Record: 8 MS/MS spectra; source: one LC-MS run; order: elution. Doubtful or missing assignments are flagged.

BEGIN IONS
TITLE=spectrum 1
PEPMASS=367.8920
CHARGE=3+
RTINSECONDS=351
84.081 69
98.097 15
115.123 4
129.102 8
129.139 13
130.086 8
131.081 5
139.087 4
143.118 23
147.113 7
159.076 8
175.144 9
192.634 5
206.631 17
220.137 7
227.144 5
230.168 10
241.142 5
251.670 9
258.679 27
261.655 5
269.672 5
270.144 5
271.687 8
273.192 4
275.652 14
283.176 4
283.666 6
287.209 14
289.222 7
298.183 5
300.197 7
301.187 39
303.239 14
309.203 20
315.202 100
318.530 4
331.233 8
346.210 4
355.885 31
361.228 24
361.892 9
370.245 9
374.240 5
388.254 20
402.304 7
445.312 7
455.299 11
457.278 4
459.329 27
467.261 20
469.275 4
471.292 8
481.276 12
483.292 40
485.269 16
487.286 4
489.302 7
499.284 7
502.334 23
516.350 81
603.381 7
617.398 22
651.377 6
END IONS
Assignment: unidentified

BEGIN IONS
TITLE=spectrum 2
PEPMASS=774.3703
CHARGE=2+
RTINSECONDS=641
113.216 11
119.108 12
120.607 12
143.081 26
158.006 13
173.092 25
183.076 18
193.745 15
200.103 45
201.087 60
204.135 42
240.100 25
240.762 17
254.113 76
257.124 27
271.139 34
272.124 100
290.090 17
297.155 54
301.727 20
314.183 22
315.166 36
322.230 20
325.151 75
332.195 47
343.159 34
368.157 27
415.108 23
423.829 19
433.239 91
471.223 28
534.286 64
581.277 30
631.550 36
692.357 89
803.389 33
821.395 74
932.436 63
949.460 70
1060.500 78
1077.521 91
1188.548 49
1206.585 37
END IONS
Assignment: unidentified

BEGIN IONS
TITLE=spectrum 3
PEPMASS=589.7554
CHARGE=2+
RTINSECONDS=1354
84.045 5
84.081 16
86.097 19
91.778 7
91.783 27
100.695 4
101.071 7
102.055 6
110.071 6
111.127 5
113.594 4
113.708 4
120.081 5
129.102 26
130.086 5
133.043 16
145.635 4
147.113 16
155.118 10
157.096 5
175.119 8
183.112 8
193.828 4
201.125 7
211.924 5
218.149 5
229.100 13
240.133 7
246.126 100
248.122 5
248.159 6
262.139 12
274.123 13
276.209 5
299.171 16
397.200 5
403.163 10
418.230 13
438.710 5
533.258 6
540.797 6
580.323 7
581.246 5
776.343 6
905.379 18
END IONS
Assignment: C[Carbamidomethyl]LEENN[Deamidated]GVDK, probability 70%; alternatively C[Carbamidomethyl]IEENN[Deamidated]GVDK, probability 30%
What each peak is (top candidate): immonium E-H2O = 84.045, immonium K-NH3 = 84.081, immonium L/I = 86.097, immonium E = 102.055, y1-H2O = 129.102, y1-NH3 = 130.086, a1 = 133.043, y1 = 147.113, int(GV) = 157.096, a2 = 246.126, y2 = 262.139, b2 = 274.123, b3 = 403.163, y4 = 418.230, y5 = 533.258, precursor-NH3 2+ = 581.246, y7 = 776.343, y8 = 905.379

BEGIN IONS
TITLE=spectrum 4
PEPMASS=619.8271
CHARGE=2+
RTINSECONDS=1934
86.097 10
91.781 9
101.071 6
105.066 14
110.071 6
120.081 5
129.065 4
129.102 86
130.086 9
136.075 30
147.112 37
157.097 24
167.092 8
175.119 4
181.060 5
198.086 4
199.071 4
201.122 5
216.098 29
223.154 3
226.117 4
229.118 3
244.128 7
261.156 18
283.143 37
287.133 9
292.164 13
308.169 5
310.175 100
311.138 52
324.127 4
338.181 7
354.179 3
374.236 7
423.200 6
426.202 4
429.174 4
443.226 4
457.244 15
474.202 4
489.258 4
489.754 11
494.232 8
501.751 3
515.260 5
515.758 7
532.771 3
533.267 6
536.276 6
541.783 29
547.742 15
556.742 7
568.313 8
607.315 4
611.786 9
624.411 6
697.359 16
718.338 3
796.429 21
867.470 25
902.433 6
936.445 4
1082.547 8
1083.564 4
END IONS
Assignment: GVSQAVEH[Carbamidomethyl]INK, probability 75%; alternatively other, probability 25%
What each peak is: immonium L/I = 86.097, immonium Q = 101.071, immonium H = 110.071, a2 = 129.102, y1-NH3 = 130.086, y1 = 147.112, b2 = 157.097, int(SQ-H2O) = 198.086, int(VE-CO) = 201.122, int(SQ) = 216.098, b3-H2O = 226.117, int(VE) = 229.118, b3 = 244.128, y2 = 261.156, int(SQA) = 287.133, int(H[Carbamidomethyl]I) = 308.169, int(EH[Carbamidomethyl]) = 324.127, b4-H2O = 354.179, y3 = 374.236, int(VEH[Carbamidomethyl]) = 423.200, b5-NH3 = 426.202, b5 = 443.226, y8-H2O 2+ = 489.258, b9 2+ = 489.754, int(AVEH[Carbamidomethyl]) = 494.232, y9-H2O 2+ = 532.771, y9-NH3 2+ = 533.267, y9 2+ = 541.783, y4 = 568.313, y5 = 697.359, y6 = 796.429, y7 = 867.470, y9 = 1082.547

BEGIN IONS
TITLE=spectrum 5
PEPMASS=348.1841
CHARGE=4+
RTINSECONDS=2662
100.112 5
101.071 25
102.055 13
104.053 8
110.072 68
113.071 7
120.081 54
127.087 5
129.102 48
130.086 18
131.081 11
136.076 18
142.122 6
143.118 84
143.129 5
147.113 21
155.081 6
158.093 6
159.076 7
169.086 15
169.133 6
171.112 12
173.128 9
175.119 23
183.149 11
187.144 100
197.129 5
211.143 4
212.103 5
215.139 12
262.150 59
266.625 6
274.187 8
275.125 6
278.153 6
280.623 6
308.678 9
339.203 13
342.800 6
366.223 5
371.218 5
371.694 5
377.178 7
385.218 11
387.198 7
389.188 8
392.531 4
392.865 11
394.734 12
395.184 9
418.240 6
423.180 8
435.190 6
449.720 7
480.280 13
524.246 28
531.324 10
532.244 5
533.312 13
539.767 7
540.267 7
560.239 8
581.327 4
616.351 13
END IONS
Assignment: TLPGMHHPIQMK, probability 75%; alternatively other, probability 25%
What each peak is: immonium Q = 101.071, immonium M = 104.053, immonium H = 110.072, y1-H2O = 129.102, y1-NH3 = 130.086, y1 = 147.113, a2 = 187.144, b2-H2O = 197.129, b2 = 215.139, y2 = 278.153, y5 2+ = 308.678, int(PIQ) = 339.203, y3-NH3 = 389.188, y10 3+ = 392.531, int(PGMH) = 423.180, y9 2+ = 539.767, y9 2+ isotope = 540.267, int(PGMHH) = 560.239, y5 = 616.351

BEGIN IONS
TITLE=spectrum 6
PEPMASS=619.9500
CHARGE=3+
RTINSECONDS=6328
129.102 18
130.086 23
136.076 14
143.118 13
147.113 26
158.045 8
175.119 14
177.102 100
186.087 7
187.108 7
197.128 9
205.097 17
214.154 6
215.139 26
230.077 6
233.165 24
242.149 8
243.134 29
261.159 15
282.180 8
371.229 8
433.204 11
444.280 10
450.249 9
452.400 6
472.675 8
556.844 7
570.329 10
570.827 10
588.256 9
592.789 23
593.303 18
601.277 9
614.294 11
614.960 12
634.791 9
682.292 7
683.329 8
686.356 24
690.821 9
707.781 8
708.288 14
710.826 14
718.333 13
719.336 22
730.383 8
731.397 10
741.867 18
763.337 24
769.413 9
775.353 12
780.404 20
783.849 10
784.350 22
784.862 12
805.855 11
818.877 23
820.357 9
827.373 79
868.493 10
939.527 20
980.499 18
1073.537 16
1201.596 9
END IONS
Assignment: GFSEGLWEIENNPTVK and a calcium ion in place of two protons (+37.947 Da), position not fixed by the fragments, probability 40%; alternatively other, probability 60%
What each peak is: y1-H2O = 129.102, y1-NH3 = 130.086, y1 = 147.113, a2 = 177.102, b2 = 205.097, y4 = 444.280, y11 2+ = 690.821, y12-NH3 2+ = 710.826, y12 2+ = 719.336, y14 2+ = 827.373

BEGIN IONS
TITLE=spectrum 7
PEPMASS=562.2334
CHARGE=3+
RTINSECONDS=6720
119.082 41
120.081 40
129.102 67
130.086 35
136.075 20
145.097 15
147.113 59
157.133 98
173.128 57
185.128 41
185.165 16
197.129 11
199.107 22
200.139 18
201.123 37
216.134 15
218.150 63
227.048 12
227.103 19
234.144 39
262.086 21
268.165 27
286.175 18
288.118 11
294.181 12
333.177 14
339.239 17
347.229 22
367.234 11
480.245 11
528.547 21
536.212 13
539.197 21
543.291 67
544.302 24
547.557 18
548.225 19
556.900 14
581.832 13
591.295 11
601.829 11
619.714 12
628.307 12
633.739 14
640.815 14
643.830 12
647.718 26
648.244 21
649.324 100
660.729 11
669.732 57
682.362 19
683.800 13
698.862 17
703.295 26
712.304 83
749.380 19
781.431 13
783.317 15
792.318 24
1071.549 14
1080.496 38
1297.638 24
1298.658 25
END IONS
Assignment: TC[Carbamidomethyl]GFDFSGALEDISK, carrying a calcium ion in place of two protons (+37.947 Da) at an undetermined site, probability 90%
What each peak is: immonium F = 120.081, y1-H2O = 129.102, y1-NH3 = 130.086, y1 = 147.113, y2-H2O = 216.134, y2 = 234.144, b2 = 262.086, y3 = 347.229, y14 3+ = 528.547, y5 = 591.295, y12 2+ = 683.800, y13-H2O 2+ = 703.295, y13 2+ = 712.304, y14-H2O 2+ = 783.317, y14 2+ = 792.318

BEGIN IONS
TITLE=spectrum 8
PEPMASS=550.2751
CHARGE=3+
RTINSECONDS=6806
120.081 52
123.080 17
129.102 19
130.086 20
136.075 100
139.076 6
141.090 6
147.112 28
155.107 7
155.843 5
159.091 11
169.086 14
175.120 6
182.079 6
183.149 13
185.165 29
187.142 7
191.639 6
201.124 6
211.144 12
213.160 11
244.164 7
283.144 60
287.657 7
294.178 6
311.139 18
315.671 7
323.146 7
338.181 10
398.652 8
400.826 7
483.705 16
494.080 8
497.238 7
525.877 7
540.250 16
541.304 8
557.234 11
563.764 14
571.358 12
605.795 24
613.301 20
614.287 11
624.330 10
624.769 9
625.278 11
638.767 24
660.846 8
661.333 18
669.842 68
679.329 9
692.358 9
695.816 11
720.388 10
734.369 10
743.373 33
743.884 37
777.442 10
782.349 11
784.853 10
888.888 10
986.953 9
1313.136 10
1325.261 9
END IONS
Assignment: YFLVGAGAIGC[Carbamidomethyl]ELLK with a calcium ion in place of two protons (+37.947 Da) (unlocalised), probability 40%; alternatively other, probability 60%
What each peak is: immonium F = 120.081, y1-H2O = 129.102, y1-NH3 = 130.086, immonium Y = 136.075, y1 = 147.112, int(LV-CO) = 185.165, y3 2+ = 187.142, int(LV) = 213.160, a2 = 283.144, b2 = 311.139, y11 2+ = 563.764, y12 2+ = 613.301, y13-NH3 2+ = 661.333, y13 2+ = 669.842, y14-H2O 2+ = 734.369, y14 2+ = 743.373

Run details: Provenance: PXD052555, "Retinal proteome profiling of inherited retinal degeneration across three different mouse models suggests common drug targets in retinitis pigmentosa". Organism of origin: Mus musculus. Frozen retinas ground in liquid nitrogen, lysed in SDC buffer, reduced with TCEP, alkylated with chloroacetamide, digested with Lys-C and trypsin, desalted on C18; label-free DDA LC-MS/MS on Q Exactive, MaxQuant/MaxLFQ quantification. Proteins were subjected to digestion with trypsin. Acquisition: HCD on Q Exactive.